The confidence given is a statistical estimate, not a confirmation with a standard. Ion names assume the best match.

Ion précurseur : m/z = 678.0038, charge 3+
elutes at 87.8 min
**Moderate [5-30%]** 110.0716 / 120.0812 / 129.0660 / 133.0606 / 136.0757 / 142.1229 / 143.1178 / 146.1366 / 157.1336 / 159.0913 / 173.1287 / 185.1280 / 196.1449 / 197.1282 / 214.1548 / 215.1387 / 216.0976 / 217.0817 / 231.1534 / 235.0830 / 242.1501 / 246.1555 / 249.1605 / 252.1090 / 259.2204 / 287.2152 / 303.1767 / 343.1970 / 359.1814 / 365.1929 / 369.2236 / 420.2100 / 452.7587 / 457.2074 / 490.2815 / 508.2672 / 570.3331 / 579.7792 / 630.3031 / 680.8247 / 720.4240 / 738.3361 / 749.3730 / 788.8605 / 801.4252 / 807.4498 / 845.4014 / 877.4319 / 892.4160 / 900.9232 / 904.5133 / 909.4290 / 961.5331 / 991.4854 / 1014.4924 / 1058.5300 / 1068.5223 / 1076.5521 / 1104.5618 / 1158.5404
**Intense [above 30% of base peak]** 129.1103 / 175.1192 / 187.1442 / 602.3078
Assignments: 175.1192 -> y1 +R, 303.1767 -> y2 +Q, 602.3078 -> y5 +PAM, 749.3730 -> y6 +F, 877.4319 -> y7 +Q, 1014.4924 -> y8 +H, 1158.5404 -> y10 +GS, 579.7792 -> y10^2+, 630.3031 -> y11^2+ +T, 680.8247 -> y12^2+ +T, 738.3361 -> y13^2+ +D, 788.8605 -> y14^2+ +T, 845.4014 -> y15^2+ +I, 909.4290 -> y16^2+ +Q, 215.1387 -> b2 +TL, 343.1970 -> b3 +Q, 900.9232 -> y16-NH3^2+, 197.1282 -> b2-H2O, 187.1442 -> a2, 214.1548 -> int LQ-CO, 217.0817 -> int TD, 242.1501 -> int LQ, 110.0716 -> H immonium, 120.0812 -> F immonium
Putative peptide: TLQITDTTGSHQFPAMQR 0.99
PTMs: none | Elemental formula: C86H138N26O29S | Error: +2.6 ppm | Matched intensity: 52% | Bonds covered: 13 of 17 | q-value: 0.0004 | Neutral mass: 2030.990 Da | Specificity: one end was not made by the enzyme | Order taken from the database: T1-L2, G9-S10, P14-M16

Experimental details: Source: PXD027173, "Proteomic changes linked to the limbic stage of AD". This one is from Homo sapiens. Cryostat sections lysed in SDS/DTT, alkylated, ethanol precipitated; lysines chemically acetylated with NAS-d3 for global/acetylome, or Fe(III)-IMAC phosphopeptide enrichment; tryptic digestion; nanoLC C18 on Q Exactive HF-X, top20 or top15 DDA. Conditions of this sample: material: brain tissue, entorhinal cortex; clinical group: Alzheimer's disease (Braak stage III-IV); extract: NAS-d3 chemical acetylation, unenriched peptides (global proteome and acetylome). Peptides were produced with trypsin as the protease. Note that fragmentation was by HCD.